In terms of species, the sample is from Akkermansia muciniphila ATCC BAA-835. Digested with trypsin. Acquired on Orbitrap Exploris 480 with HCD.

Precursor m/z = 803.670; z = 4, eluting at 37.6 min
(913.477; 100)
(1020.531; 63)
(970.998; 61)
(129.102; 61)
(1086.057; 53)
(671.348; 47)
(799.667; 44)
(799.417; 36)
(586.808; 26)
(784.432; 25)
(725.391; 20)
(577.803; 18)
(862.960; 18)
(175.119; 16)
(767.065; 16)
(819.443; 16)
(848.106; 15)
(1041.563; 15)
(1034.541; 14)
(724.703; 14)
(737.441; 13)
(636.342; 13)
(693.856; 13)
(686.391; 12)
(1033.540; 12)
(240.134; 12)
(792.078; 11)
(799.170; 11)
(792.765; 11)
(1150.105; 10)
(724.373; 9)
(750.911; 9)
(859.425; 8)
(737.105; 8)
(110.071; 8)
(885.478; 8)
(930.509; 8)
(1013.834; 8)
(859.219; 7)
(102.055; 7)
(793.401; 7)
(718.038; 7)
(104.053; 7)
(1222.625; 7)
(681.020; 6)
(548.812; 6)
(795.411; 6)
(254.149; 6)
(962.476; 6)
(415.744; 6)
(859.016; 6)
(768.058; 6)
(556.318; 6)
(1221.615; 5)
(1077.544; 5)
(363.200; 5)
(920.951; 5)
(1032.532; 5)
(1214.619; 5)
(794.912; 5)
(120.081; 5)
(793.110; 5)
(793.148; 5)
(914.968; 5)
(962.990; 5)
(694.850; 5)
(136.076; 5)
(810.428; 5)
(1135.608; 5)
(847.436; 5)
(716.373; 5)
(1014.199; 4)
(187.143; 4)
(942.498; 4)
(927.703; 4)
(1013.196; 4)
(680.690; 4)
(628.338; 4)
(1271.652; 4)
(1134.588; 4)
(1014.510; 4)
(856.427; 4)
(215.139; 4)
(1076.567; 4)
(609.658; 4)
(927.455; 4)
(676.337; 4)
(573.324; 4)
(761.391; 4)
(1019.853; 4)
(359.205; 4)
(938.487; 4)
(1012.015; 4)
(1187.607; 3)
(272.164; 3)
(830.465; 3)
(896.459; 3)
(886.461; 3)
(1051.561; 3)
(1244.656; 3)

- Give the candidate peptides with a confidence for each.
  RLTNADLEKMVDTSHEWIIERTGIVER
Match probability: 99%
Runners-up: -

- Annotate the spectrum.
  [(175.119, "y1 +R"), (415.744, "y7(2+)"), (686.391, "y11(2+)"), (750.911, "y12(2+) +E"), (819.443, "y13(2+) +H"), (862.960, "y14(2+) +S"), (970.998, "y16(2+) +DT"), (1020.531, "y17(2+) +V"), (680.690, "y17(3+)"), (1086.057, "y18(2+) +M"), (724.373, "y18(3+)"), (1150.105, "y19(2+) +K"), (767.065, "y19(3+)"), (1214.619, "y20(2+) +E"), (556.318, "b5"), (671.348, "b6 +D"), (784.432, "b7 +L"), (913.477, "b8 +E"), (1041.563, "b9 +K"), (586.808, "b10(2+) +M"), (636.342, "b11(2+) +V"), (693.856, "b12(2+) +D"), (856.427, "b15(2+) +TSH"), (920.951, "b16(2+) +E"), (1013.196, "b26(3+)"), (942.498, "y8-NH3"), (810.428, "y13-H2O(2+)"), (962.476, "y16-NH3(2+)"), (1012.015, "y17-NH3(2+)"), (1077.544, "y18-NH3(2+)"), (896.459, "b8-NH3"), (577.803, "b10-H2O(2+)"), (885.478, "a8"), (799.170, "parent-H2O(4+)"), (799.417, "parent-NH3(4+)"), (187.143, "internal LT-CO"), (215.139, "internal LT"), (102.055, "imm. E"), (104.053, "imm. M"), (110.071, "imm. H"), (681.020, "y17(3+)+i"), (724.703, "y18(3+)+i"), (799.667, "parent-NH3(4+)+i")]

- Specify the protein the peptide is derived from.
  Beta-ketoacyl-[acyl-carrier-protein] synthase III (fabH, B2UPJ0), residues 27 to 53.